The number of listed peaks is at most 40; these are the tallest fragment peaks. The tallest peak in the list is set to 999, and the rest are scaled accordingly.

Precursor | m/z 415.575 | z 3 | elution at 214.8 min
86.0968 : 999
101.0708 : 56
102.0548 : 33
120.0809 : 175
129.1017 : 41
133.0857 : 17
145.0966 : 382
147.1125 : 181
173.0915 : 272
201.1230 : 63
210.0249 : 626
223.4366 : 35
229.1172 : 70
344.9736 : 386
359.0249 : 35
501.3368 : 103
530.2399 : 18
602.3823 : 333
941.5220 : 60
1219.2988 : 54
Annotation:
ion	m/z
imm. L/I	86.0968
a(2)	145.0966
y(5)	602.3823
b(2)	173.0915
y(1)	147.1125
y(4)	501.3368
int LD	229.1172
int LD-CO	201.1230
y(8)-H2O	941.5220
imm. Q	101.0708
y(1)-H2O	129.1017
imm. E	102.0548
b(5)	530.2399
Peptide matches:
* TALDELTQILK (confidence 99%)
Mods: none
Bond coverage: 5 of 10
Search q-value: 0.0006
Neutral mass: 1243.703 Da
Stretches of unproven order: T1-A2, L3-E5, Q8-L10

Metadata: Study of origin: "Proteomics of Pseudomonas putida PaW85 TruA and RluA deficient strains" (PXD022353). The sample material stems from Pseudomonas putida KT2440. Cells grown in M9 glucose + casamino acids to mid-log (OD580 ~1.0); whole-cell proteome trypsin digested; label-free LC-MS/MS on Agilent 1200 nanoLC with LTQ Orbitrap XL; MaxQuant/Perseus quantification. Sample details: strain: PaW85 (KT2440 isogenic); material: whole cells; genotype: wild type; medium: M9 glucose + casamino acids; time: mid-log phase. Digestion was done with trypsin. Acquisition was done on LTQ Orbitrap XL.